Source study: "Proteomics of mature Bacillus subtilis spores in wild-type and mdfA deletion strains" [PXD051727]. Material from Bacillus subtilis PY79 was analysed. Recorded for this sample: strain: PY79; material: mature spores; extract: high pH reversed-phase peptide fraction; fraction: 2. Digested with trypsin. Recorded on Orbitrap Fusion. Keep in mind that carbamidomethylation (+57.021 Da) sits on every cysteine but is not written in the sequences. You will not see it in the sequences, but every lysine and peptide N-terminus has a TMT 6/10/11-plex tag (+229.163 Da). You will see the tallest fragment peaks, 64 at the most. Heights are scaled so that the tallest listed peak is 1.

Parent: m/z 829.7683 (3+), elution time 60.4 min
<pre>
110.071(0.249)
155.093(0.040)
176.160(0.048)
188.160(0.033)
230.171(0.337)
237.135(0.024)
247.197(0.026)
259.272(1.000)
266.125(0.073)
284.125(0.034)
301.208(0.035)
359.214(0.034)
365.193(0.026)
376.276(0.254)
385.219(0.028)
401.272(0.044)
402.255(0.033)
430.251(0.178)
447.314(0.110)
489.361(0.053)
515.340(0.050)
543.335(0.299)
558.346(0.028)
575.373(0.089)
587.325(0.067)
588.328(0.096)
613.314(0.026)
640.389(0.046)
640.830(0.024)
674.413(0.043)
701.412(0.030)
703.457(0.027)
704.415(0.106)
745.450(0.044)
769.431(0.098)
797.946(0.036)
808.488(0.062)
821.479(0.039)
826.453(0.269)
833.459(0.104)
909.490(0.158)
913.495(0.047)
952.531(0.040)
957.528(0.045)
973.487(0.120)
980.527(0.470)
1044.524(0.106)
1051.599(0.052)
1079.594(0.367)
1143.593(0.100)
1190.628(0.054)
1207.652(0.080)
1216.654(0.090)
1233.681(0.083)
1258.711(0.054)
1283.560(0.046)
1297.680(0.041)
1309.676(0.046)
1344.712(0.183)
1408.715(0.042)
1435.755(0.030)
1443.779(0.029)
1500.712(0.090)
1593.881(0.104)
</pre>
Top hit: AELPEGM[+15.9949]AVHQVFEEQAK
Confidence in the match: confident, 99%
Not ruled out: none close
Mods: oxidation on M7
Chemical formula: C104[13C]8H177N25[15N]2O34S
Calculated mass: 2486.2881 Da
Intensity explained: 63%
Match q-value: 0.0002
Organism: Bacillus subtilis
Order not shown by the fragments: none
Interpreted peaks:
<pre>
110.071(0.249) immonium H
155.093(0.040) ?
176.160(0.048) ?
188.160(0.033) ?
230.171(0.337) cleaved tag
237.135(0.024) internal VH
247.197(0.026) ?
259.272(1.000) ?
266.125(0.073) internal HQ
284.125(0.034) internal PEG
301.208(0.035) b1
359.214(0.034) ?
365.193(0.026) internal VHQ
376.276(0.254) y1
385.219(0.028) ?
401.272(0.044) ?
402.255(0.033) a2
430.251(0.178) b2
447.314(0.110) y2
489.361(0.053) ?
515.340(0.050) a3
543.335(0.299) b3
558.346(0.028) y3-17
575.373(0.089) y3
587.325(0.067) ?
588.328(0.096) ?
613.314(0.026) ?
640.389(0.046) b4
640.830(0.024) b10^2+
674.413(0.043) ?
701.412(0.030) ?
703.457(0.027) ?
704.415(0.106) y4
745.450(0.044) ?
769.431(0.098) b5
797.946(0.036) ?
808.488(0.062) ?
821.479(0.039) ?
826.453(0.269) b6
833.459(0.104) y5
909.490(0.158) b7-64
913.495(0.047) ?
952.531(0.040) ?
957.528(0.045) ?
973.487(0.120) b7
980.527(0.470) y6
1044.524(0.106) b8
1051.599(0.052) ?
1079.594(0.367) y7
1143.593(0.100) b9
1190.628(0.054) y8-17
1207.652(0.080) y8
1216.654(0.090) b10-64
1233.681(0.083) ?
1258.711(0.054) ?
1283.560(0.046) ?
1297.680(0.041) ?
1309.676(0.046) ?
1344.712(0.183) y9
1408.715(0.042) b11
1435.755(0.030) ?
1443.779(0.029) y10
1500.712(0.090) ?
1593.881(0.104) ?
</pre>